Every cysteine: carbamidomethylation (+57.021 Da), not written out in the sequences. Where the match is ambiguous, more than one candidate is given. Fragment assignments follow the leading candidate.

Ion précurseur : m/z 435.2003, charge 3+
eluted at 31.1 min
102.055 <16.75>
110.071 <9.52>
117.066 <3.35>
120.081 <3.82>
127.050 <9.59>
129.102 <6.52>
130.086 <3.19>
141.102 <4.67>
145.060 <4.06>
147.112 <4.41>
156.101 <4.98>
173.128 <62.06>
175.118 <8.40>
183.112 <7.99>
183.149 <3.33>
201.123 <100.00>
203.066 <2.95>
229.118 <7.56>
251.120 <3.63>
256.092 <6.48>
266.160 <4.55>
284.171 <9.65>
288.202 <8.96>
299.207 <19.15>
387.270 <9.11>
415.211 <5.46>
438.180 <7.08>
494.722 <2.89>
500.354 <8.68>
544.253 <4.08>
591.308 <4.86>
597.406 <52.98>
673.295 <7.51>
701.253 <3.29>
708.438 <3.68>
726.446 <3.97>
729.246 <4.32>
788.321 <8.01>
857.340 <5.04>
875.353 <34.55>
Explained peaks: {"147.112": "y1 +K", "284.171": "y2 +H", "415.211": "y3 +M", "544.253": "y4 +E", "673.295": "y5 +E", "788.321": "y6 +D", "875.353": "y7 +S", "438.180": "y7^2+", "494.722": "y8^2+ +L", "229.118": "b2 +DL", "129.102": "y1-H2O", "130.086": "y1-NH3", "266.160": "y2-H2O", "857.340": "y7-H2O", "201.123": "a2", "203.066": "internal SD", "102.055": "immonium E", "110.071": "immonium H"}
Possible identities:
  DLSLSDEEMHK | 99%
Modified residues: none
Molecular formula: C53H86N14O22S
Calculated mass: 1302.5762 Da
Share of listed intensity explained: 50%
Backbone bonds with an ion: 9 of 10
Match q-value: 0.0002
Protein: Uncharacterized protein LOC116292849 (LOC116292849, A0A6P8HTP1)
Location: 34-44
Residues whose order the peaks leave open: D1-L2

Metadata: The specimen is from Actinia fragacea. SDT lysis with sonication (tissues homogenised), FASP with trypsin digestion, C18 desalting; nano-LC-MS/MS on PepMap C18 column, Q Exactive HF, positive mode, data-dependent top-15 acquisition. Digestion: trypsin. MS/MS acquired on Q Exactive HF.